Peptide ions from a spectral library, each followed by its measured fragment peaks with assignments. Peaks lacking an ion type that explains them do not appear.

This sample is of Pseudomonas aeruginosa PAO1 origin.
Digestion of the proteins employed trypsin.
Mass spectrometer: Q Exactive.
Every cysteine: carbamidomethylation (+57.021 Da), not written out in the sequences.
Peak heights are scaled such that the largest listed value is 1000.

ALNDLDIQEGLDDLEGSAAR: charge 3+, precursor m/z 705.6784
```
(157.133 226) <a2>
(175.119 191) <y1>
(185.128 107) <b2>
(201.123 130) <int DL-CO>
(216.098 34) <int GSA>
(229.117 45) <int DL>
(230.076 56) <int ND>
(246.156 112) <y2>
(258.108 61) <int QE>
(300.156 41) <int EGL>
(315.130 35) <int QEG>
(317.192 50) <y3>
(343.160 125) <int LND>
(344.145 132) <int DLD>
(397.174 58) <b4-NH3>
(404.226 52) <y4>
(414.197 182) <b4>
(458.189 149) <int NDLD>
(461.246 1000) <y5>
(499.285 34) <a5>
(510.253 38) <b5-NH3>
(527.286 40) <b5>
(572.277 94) <y6-H2O>
(590.287 803) <y6>
(625.288 45) <b6-NH3>
(642.312 252) <b6>
(703.369 323) <y7>
(755.390 41) <b7>
(818.403 243) <y8>
(933.420 437) <y9>
(1069.514 56) <b10>
(1103.524 173) <y11>
(1232.574 105) <y12>
```
ID confidence: 98%

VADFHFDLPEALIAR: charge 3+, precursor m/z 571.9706
```
(175.118 837) <y1>
(199.180 375) <int LI-CO>
(227.102 361) <int PE>
(227.174 277) <int LI>
(359.239 282) <y3>
(472.323 325) <y4>
(543.360 1000) <y5>
(672.400 812) <y6>
(769.458 954) <y7>
(832.361 411) <b7>
```
ID confidence: 99%

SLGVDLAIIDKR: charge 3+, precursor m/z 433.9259
```
(157.097 161) <int GV>
(158.092 23) <y1-NH3>
(173.128 1000) <a2>
(175.118 245) <y1>
(185.128 34) <int LA>
(201.123 318) <b2>
(229.118 91) <int DL>
(272.124 333) <int GVD>
(286.187 33) <y2-NH3>
(300.154 102) <int DLA>
(303.213 614) <y2>
(418.241 50) <y3>
(428.251 28) <precursor-NH3+++>
(531.324 194) <y4>
(550.327 47) <y10++>
(644.407 295) <y5>
(715.444 343) <y6>
(828.533 117) <y7>
(943.558 194) <y8>
```
ID confidence: 99%

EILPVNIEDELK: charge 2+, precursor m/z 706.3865
```
(169.133 315) <int PV-CO>
(197.128 268) <int PV>
(215.138 1000) <a2>
(225.122 128) <b2-H2O>
(228.134 39) <int NI>
(243.133 690) <b2>
(245.076 40) <int ED>
(260.195 99) <y2>
(311.170 231) <int PVN>
(356.218 50) <b3>
(357.176 40) <int NIE>
(371.228 42) <y3-H2O>
(389.237 45) <y3>
(424.254 102) <int LPVN>
(504.265 123) <y4>
(528.780 309) <y9++>
(553.294 68) <int PVNIE>
(585.326 89) <y10++>
(633.310 150) <y5>
(668.323 54) <int PVNIED>
(746.389 118) <y6>
(843.403 22) <y7-NH3>
(860.433 422) <y7>
(959.503 176) <y8>
(1056.553 943) <y9>
(1169.636 91) <y10>
```
ID confidence: 99%

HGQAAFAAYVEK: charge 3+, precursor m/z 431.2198
```
(195.087 374) <b2>
(258.144 544) <y2-H2O>
(276.155 351) <y2>
(305.135 381) <b3-H2O>
(306.143 395) <int AAY>
(323.143 504) <b3>
(366.186 130) <a4>
(375.223 376) <y3>
(394.182 992) <b4>
(437.223 306) <a5>
(465.219 1000) <b5>
(538.286 395) <y4>
(609.326 658) <y5>
(612.287 313) <b6>
(680.357 364) <y6>
(827.434 156) <y7>
```
ID confidence: 99%